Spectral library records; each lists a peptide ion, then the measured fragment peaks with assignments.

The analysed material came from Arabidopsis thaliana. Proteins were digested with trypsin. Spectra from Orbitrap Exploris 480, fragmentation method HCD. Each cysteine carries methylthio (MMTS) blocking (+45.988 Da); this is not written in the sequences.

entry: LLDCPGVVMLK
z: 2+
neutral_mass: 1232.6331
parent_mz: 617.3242
ms2:
- [129.103, 41, "y1-H2O"]
- [130.087, 38, "y1-NH3"]
- [147.113, 90, "y1"]
- [155.082, 37, "internal PG"]
- [199.181, 1000, "a2"]
- [201.124, 26, "internal LD-CO"]
- [226.156, 40]
- [227.176, 292, "b2"]
- [227.296, 36]
- [229.119, 76, "internal LD"]
- [231.117, 33, "internal VM"]
- [237.037, 28]
- [254.151, 111, "internal PGV"]
- [260.198, 79, "y2"]
- [325.224, 42]
- [342.203, 295, "b3"]
- [353.219, 126, "internal PGVV"]
- [372.229, 104, "y7++"]
- [378.117, 25, "internal LDC"]
- [391.239, 181, "y3"]
- [403.148, 37, "internal CPGV"]
- [408.262, 29]
- [419.106, 65, "internal DCPG"]
- [422.241, 33]
- [484.260, 114, "internal PGVVM"]
- [490.181, 42]
- [490.307, 165, "y4"]
- [502.216, 39]
- [518.175, 112]
- [569.351, 31]
- [589.376, 26, "y5"]
- [597.345, 70, "internal PGVVML"]
- [633.258, 30]
- [646.397, 74, "y6"]
- [743.451, 513, "y7"]
- [748.285, 77]
- [861.369, 43]
- [892.448, 226, "y8"]
- [1007.475, 580, "y9"]
- [1120.560, 134, "y10"]
Confidence: near certain, 99%

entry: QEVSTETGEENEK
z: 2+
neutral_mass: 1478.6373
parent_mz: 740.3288
ms2:
- [129.103, 80, "y1-H2O"]
- [147.113, 119, "y1"]
- [171.077, 98]
- [187.108, 76, "internal VS"]
- [195.077, 156]
- [212.104, 220]
- [213.088, 179]
- [227.292, 237]
- [230.114, 431, "a2"]
- [240.099, 413, "b2-H2O"]
- [241.083, 261, "b2-NH3"]
- [258.109, 661, "b2"]
- [258.146, 107, "y2-H2O"]
- [312.156, 169]
- [339.167, 198, "b3-H2O"]
- [340.151, 281, "b3-NH3"]
- [357.177, 172, "b3"]
- [373.172, 90, "y3-NH3"]
- [390.199, 197, "y3"]
- [409.173, 80]
- [427.184, 99, "b4-NH3"]
- [492.210, 93]
- [510.222, 81]
- [519.243, 247, "y4"]
- [544.233, 81]
- [656.291, 86, "b6-H2O"]
- [705.306, 489, "y6"]
- [722.317, 145]
- [731.323, 677, "p-H2O++"]
- [806.355, 676, "y7"]
- [917.384, 162, "y8-H2O"]
- [935.397, 300, "y8"]
- [1018.430, 70, "y9-H2O"]
- [1036.446, 362, "y9"]
- [1072.447, 94, "b10-H2O"]
- [1087.452, 74]
- [1105.468, 113, "y10-H2O"]
- [1123.478, 1000, "y10"]
- [1186.494, 87, "b11-H2O"]
- [1222.548, 639, "y11"]
Confidence: near certain, 99%

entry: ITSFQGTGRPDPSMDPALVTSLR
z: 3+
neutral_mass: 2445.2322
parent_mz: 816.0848
ms2:
- [120.081, 234, "Imm-F"]
- [142.123, 149]
- [175.120, 68, "y1"]
- [187.145, 391, "a2"]
- [197.129, 215, "b2-H2O"]
- [207.114, 232]
- [215.140, 205, "b2"]
- [227.296, 463]
- [266.151, 95]
- [276.136, 72, "internal FQ"]
- [284.161, 283, "b3-H2O"]
- [421.246, 80]
- [428.768, 103, "y8++"]
- [476.285, 94, "y4"]
- [575.353, 172, "y5"]
- [584.280, 200]
- [688.436, 198, "y6"]
- [712.340, 126]
- [759.475, 107, "y7"]
- [856.445, 71, "y16++"]
- [856.529, 1000, "y8"]
- [856.949, 113, "y16++ isotope"]
- [859.409, 66]
- [906.972, 127, "y17++"]
- [935.481, 723, "y18++"]
- [946.437, 186]
- [971.555, 163, "y9"]
- [991.000, 144, "y19-NH3++"]
- [999.511, 373, "y19++"]
- [1014.431, 190]
- [1073.040, 260, "y20++"]
- [1102.598, 67, "y10"]
- [1116.561, 637, "y21++"]
- [1142.496, 88]
- [1158.583, 76]
- [1167.085, 234, "y22++"]
- [1286.680, 511, "y12"]
- [1289.561, 70]
- [1376.592, 163]
- [1590.736, 67, "b15"]
Confidence: near certain, 99%